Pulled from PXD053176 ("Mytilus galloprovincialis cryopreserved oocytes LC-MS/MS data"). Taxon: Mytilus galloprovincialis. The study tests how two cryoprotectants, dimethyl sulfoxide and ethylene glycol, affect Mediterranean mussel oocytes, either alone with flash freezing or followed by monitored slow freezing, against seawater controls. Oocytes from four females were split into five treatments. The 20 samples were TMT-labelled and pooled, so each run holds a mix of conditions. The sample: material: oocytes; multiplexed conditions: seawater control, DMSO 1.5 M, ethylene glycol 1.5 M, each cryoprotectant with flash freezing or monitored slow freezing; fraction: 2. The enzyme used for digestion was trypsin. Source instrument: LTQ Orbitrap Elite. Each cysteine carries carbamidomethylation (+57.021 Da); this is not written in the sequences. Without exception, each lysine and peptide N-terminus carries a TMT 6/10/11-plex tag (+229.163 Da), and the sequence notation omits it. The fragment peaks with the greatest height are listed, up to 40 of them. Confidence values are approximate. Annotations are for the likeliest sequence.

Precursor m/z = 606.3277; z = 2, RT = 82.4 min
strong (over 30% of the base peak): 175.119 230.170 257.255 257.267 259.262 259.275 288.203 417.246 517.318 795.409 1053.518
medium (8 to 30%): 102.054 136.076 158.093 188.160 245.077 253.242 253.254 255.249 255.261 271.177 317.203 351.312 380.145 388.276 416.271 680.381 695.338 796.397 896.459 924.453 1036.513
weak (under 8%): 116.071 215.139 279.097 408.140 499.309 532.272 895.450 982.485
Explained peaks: -
Match: no reliable match